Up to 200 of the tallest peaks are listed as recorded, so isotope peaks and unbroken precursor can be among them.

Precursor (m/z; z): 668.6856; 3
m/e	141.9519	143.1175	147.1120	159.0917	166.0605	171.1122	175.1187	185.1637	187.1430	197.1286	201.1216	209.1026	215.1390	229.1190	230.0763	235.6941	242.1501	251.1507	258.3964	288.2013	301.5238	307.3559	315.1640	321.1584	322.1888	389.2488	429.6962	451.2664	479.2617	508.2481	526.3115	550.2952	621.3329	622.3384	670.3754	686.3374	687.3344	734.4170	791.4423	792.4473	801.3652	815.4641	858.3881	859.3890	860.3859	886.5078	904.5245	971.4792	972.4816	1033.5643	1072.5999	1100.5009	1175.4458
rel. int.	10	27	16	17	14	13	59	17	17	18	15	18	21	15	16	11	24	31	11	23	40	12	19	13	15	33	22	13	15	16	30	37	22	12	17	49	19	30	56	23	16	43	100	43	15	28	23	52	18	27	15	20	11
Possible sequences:
  LDLHAALGLELGDC(+57.02)HTIR [confident, 99%]
Modified residues: carbamidomethylation on C14
Elemental formula: C86H142N26O27S
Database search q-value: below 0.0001
Neutral mass: 2003.035 Da
Annotation:
internal-LG-CO	143.1175
internal-LG	171.1122
y1+	175.1187
internal-TI-CO	187.1430
internal-TI-H2O	197.1286
a2+	201.1216
internal-HA	209.1026
internal-TI	215.1390
b2+	229.1190
internal-ALG	242.1501
internal-LH	251.1507
y2+	288.2013
internal-LHA	322.1888
y3+	389.2488
y7++	429.6962
a4+	451.2664
b4+	479.2617
y4+	526.3115
b5+	550.2952
b6+	621.3329
b6+ iso1	622.3384
y5+	686.3374
y5+ iso1	687.3344
b7+	734.4170
b8+	791.4423
b8+ iso1	792.4473
y6+	801.3652
y7+	858.3881
y7+ iso1	859.3890
y7+ iso2	860.3859
b9-H2O+	886.5078
b9+	904.5245
y8+	971.4792
y8+ iso1	972.4816
b10+	1033.5643
y9+	1100.5009

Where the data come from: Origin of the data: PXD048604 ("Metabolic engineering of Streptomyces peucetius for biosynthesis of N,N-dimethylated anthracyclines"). The biological material was derived from Streptomyces peucetius subsp. caesius. Protein cleavage by trypsin. Fragment spectra were generated by HCD and measured on Q Exactive HF.